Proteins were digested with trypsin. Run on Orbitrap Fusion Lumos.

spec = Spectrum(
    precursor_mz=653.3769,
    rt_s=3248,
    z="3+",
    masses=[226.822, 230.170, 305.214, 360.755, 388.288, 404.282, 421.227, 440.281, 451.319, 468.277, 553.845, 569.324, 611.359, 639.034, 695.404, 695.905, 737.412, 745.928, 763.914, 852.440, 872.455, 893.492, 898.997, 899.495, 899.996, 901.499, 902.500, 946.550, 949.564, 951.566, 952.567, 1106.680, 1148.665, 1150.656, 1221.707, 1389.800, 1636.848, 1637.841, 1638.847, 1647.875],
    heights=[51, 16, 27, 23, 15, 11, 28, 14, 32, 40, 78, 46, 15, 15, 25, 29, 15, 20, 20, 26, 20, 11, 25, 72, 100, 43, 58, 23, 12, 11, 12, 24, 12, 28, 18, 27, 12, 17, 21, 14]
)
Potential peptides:
1. (tmtpro)-YTPAN(deam)GTVELRK(tmtpro) (99%)
Modified residues: a TMTpro tag on the N-terminus, deamidation on N5 and a TMTpro tag on K12
Calculated mass: 1957.1130 Da
Share of listed intensity explained: 41%
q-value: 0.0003
Residues the ladder does not order: P3-A4, G6-E9, L10-R11
Assignments:
y1: 451.319
y3++: 360.755
y7: 1106.680
y7++: 553.845
y8: 1221.707
y8++: 611.359
y10: 1389.800
y10++: 695.404
y11++: 745.928
b1: 468.277
b2: 569.324
b4: 737.412
b5: 852.440
a1: 440.281
intact tag: 305.214
y10++ iso1: 695.905